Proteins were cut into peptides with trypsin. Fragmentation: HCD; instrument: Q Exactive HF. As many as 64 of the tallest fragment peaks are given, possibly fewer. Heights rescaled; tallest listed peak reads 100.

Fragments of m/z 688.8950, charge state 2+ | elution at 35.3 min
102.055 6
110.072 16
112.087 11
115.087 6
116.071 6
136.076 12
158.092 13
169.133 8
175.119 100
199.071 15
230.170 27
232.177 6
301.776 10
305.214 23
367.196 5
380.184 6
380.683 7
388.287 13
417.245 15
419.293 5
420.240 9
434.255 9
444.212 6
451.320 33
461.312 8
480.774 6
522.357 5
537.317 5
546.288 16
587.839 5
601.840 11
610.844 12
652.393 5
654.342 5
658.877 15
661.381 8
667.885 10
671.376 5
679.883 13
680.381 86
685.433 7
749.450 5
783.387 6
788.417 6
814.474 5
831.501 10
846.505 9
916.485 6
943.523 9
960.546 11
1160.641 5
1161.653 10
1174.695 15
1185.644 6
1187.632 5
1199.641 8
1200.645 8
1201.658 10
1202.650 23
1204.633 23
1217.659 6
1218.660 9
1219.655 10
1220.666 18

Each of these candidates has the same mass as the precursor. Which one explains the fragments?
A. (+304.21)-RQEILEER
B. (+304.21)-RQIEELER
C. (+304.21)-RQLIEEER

(+304.21)-RQIEELER, listed as B. Matches among the b and y ions: 9 for A, 11 for B and 7 for C.

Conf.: 0.95
Annotation:
| m/z | ion |
|---|---|
| 175.119 | y1 |
| 680.381 | precursor-NH3++ |
| 305.214 | tag ion |
| 546.288 | y4 |
| 417.245 | y3 |
| 158.092 | y1-NH3 |
| 679.883 | precursor-H2O++ |
| 112.087 | immonium R-NH3 |
| 601.840 | b7++ |
| 960.546 | b5 |
| 831.501 | b4 |
| 943.523 | b5-NH3 |
| 461.312 | b1 |
| 685.433 | b3-NH3 |
| 788.417 | y6 |
| 102.055 | immonium E |
| 480.774 | b5++ |
| 916.485 | y7 |
| 1185.644 | b7-NH3 |
| 537.317 | b6++ |
| 814.474 | b4-NH3 |